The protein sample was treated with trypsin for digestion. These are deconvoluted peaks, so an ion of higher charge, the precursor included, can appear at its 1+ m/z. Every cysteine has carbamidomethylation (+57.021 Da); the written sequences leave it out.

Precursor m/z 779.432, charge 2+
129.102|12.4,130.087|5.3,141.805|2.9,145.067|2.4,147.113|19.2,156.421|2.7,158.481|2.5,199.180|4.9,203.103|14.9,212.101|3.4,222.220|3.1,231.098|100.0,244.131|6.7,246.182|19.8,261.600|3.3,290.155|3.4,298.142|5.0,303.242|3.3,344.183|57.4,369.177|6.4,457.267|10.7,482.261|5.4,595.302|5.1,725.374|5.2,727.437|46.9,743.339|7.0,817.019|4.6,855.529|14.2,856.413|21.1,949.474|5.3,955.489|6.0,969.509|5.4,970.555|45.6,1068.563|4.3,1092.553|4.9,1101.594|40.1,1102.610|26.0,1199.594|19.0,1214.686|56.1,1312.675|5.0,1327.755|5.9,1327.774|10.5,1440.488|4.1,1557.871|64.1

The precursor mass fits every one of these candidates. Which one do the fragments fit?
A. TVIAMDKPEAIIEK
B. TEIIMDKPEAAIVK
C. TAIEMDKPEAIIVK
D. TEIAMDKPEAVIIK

B, peptide TEIIMDKPEAAIVK. How many b and y ions match? 1 for A, 13 for B, 4 for C and 5 for D.

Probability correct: 0.99
Assigned peaks:
  147.113 y(1) +K
  246.182 y(2) +V
  727.437 y(7)
  855.529 y(8) +K
  970.555 y(9) +D
  1101.594 y(10) +M
  1214.686 y(11) +I
  1327.774 y(12) +I
  231.098 b(2) +TE
  344.183 b(3) +I
  457.267 b(4) +I
  1199.594 b(11)
  1312.675 b(12) +I
  129.102 y(1)-H2O
  130.087 y(1)-NH3
  203.103 a(2)
  244.131 internal DK
  298.142 internal PEA
  369.177 internal PEAA
  482.261 internal PEAAI